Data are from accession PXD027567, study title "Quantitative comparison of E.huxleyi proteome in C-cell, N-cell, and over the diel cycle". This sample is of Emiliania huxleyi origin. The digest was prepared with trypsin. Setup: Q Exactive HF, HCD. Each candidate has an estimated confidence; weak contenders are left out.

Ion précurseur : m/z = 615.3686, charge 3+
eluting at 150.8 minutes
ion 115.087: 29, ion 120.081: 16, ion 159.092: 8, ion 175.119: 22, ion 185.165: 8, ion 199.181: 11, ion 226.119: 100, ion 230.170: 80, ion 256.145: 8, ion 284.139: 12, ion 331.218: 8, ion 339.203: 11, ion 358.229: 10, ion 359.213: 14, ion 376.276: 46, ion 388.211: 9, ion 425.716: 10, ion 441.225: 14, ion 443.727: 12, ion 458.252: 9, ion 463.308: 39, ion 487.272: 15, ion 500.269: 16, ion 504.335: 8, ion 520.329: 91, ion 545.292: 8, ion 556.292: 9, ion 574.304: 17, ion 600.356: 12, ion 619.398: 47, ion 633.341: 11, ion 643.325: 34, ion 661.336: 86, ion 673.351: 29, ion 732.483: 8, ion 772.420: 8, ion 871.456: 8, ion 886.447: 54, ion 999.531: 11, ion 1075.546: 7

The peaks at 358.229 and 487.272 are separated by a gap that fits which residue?
Between the peaks lies a gap of 129.043, matching glutamate (E), for which the residue mass is 129.043.

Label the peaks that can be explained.
y_1 (376.276), y_2 (463.308), y_3 (520.329), y_4 (619.398), y_5 (732.483), b_2 (358.229), b_3 (487.272), b_4 (574.304), b_5 (661.336), b_7 (886.447), b_8 (999.531), b_4-H2O (556.292), b_5-H2O (643.325), a_5 (633.341), internal-PQ (226.119), internal-PQL (339.203), whole tag (230.170)

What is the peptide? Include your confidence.
  (+229.16)-GAESSPQLLIVGSK(+229.16) (prob. 99%)

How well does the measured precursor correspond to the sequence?
The m/z calculates to 615.3680, so the error is +1.0 ppm.